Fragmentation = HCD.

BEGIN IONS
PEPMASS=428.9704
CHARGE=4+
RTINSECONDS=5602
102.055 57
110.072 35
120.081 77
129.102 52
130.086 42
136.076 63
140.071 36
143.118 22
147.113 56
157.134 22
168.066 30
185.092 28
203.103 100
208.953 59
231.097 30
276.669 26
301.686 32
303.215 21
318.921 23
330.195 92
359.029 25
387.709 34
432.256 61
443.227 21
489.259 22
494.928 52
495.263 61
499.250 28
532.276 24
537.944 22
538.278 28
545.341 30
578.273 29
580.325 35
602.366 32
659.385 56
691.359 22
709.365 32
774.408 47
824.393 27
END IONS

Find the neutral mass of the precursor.
Applying (m/z − 1.00728) × 4 yields 1711.852 Da.

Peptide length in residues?
Peptide length = 14 residues.

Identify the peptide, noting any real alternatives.
TEFRYLEDGGLERK, 99%

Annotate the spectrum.
102.055 -> immonium E, 120.081 -> immonium F, 129.102 -> y1-H2O, 130.086 -> y1-NH3, 136.076 -> immonium Y, 147.113 -> y1, 203.103 -> a2, 231.097 -> b2, 301.686 -> y5 2+, 303.215 -> y2, 330.195 -> y6 2+, 387.709 -> y7 2+, 432.256 -> y3, 443.227 -> y8-H2O 2+, 494.928 -> y12 3+, 495.263 -> y12 3+ isotope, 537.944 -> y13 3+, 538.278 -> y13 3+ isotope, 545.341 -> y4, 580.325 -> int(FRYL), 602.366 -> y5, 659.385 -> y6, 774.408 -> y7

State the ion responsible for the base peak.
The annotation at m/z 203.103 is a2, which stands for the first 2 residues (TE), charge 1+, minus CO.

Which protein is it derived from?
Epoxide hydrolase 1 (EPHX1, P07099), residues 335 to 348.

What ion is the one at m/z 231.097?
m/z 231.097 = b2; the first 2 residues (TE), charge 1+.